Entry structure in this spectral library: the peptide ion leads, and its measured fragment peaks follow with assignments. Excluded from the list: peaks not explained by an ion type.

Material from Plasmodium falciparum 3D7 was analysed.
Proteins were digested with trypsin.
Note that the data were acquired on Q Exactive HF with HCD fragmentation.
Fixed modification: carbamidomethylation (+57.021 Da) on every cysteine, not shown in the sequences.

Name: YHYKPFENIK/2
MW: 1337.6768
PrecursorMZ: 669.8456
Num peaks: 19
102.055 80 E immonium
110.071 617 H immonium
120.081 170 F immonium
129.102 555 y1-H2O+
130.086 206 y1-NH3+
136.076 306 Y immonium
147.112 256 y1+
245.127 57 int(PF)
260.196 75 y2+
273.133 357 a2+
292.165 68 int(YK)
301.128 999 b2+
374.172 85 int(PFE)
374.239 88 y3+
464.190 222 b3+
488.212 108 int(PFEN)
503.279 94 y4+
747.402 469 y6+
875.496 143 y7+
Probability: 0.99

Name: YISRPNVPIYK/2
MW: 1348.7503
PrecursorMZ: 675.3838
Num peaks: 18
129.102 927 y1-H2O+
130.087 445 y1-NH3+
136.076 999 Y immonium
147.113 758 y1+
183.149 207 int(PI-CO)
211.145 165 int(PI)
249.158 257 a2+
277.154 86 b2+
292.167 144 y2-H2O+
310.175 659 y2+
464.259 142 b8++
731.378 199 b6+
802.458 497 a7+
830.454 758 b7+
1012.594 847 a9+
1040.586 461 b9+
1175.656 162 a10+
1203.658 146 b10+
Probability: 0.99

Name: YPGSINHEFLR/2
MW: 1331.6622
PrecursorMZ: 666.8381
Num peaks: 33
110.071 152 H immonium
120.081 74 F immonium
136.075 826 Y immonium
155.081 194 int(PG)
175.119 381 y1+
224.101 99 int(PGS-H2O)
233.128 250 a2+
242.113 288 int(PGS)
261.123 104 b2+
288.201 74 y2+
300.133 65 b3-H2O+
318.142 80 b3+
351.189 53 y5++
377.181 60 a4+
387.163 75 b4-H2O+
405.173 69 b4+
408.210 64 y6++
435.270 228 y3+
508.269 158 y8++
536.779 236 y9++
564.312 279 y4+
576.299 114 y10-H2O++
576.795 192 y10-NH3++
585.305 999 y10++
658.325 58 precursor-NH3++
701.371 397 y5+
798.386 106 y6-NH3+
815.415 614 y6+
928.497 214 y7+
1015.528 207 y8+
1055.530 78 y9-NH3+
1072.551 902 y9+
1169.602 204 y10+
Probability: 0.99